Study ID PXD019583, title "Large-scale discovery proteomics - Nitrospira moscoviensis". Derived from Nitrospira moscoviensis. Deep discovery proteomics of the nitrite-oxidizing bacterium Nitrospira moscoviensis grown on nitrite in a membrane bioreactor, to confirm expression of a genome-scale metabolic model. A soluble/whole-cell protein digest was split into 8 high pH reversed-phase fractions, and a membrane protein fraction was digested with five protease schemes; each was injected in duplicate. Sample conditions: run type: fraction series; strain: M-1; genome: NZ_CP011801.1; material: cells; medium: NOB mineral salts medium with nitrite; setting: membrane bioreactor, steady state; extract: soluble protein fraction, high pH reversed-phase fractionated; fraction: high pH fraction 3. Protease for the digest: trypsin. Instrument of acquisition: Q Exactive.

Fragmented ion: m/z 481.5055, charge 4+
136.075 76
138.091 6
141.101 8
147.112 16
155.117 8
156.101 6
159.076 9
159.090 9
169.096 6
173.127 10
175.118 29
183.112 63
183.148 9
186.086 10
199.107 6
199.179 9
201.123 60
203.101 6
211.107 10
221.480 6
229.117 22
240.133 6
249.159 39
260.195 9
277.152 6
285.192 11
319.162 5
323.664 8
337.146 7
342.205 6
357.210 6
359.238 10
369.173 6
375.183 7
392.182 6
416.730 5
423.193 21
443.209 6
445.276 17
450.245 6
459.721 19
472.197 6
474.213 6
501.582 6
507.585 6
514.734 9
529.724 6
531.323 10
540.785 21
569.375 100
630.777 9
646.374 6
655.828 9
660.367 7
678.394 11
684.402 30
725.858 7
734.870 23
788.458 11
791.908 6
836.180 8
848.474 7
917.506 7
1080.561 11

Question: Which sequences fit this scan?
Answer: IDIISATEYEKEKVER - 0.99

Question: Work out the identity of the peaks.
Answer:
y1: 175.118
y4: 531.323
y5: 660.367
y6: 788.458
y7: 917.506
y8: 1080.561
y8++: 540.785
y10++: 655.828
y12++: 734.870
b2: 229.117
b3: 342.205
y7-H2O++: 450.245
y12-H2O++: 725.858
b2-H2O: 211.107
a2: 201.123
int. EKV: 357.210
Imm-Y: 136.075

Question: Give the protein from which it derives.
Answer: Transcription termination/antitermination protein NusA (nusA, A0A0K2GIS2), residues 335 to 350.

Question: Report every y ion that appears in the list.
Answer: y1, y4, y5, y6, y7, y8, y10 and y12.